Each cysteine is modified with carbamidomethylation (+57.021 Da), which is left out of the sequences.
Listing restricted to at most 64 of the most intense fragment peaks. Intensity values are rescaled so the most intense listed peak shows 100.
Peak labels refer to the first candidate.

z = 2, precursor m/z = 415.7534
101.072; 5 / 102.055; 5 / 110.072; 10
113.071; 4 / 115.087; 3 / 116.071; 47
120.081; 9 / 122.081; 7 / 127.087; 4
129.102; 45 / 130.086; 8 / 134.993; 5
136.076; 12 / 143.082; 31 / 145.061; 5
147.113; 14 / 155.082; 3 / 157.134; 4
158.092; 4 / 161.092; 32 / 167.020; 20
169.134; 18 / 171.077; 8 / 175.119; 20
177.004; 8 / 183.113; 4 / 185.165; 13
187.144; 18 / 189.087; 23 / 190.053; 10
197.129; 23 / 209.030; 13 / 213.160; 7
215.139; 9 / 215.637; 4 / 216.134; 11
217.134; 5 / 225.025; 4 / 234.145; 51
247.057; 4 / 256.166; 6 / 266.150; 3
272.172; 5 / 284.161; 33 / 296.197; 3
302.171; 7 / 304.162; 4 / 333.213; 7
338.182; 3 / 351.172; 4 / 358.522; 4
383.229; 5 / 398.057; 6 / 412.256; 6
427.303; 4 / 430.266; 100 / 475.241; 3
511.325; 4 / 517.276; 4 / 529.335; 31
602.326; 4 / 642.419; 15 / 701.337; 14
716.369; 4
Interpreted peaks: y4 at 430.266; y2 at 234.145; y1-H2O at 129.102; b3-H2O at 284.161; a2 at 161.092; y5 at 529.335; b2 at 189.087; internal VP at 197.129; internal TI-CO at 187.144; internal VP-CO at 169.134; y6 at 642.419; y1 at 147.113; internal IV-CO at 185.165; y2-H2O at 216.134; internal TI at 215.139; b2-H2O at 171.077; y1-NH3 at 130.086; b3 at 302.171; internal IV at 213.160; y3 at 333.213; y4-H2O at 412.256; y5-H2O 2+ at 256.166; b4-H2O at 383.229; y5-H2O at 511.325; y4 2+ at 215.637; internal VPV at 296.197
Ranked matches:
1. STIVPVSK	99%
Precursor mass error: +1.6 ppm | Bonds covered: 6 of 7 | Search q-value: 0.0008 | Observed mass: 829.492 Da | Residues whose order the peaks leave open: S1-T2

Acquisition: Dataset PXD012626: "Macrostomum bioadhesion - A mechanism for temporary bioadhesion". Species: Macrostomum lignano. Experimental condition: strain: DV1. Peptides were produced with trypsin as the protease. Peptides were fragmented with HCD and the spectra were recorded on Q Exactive.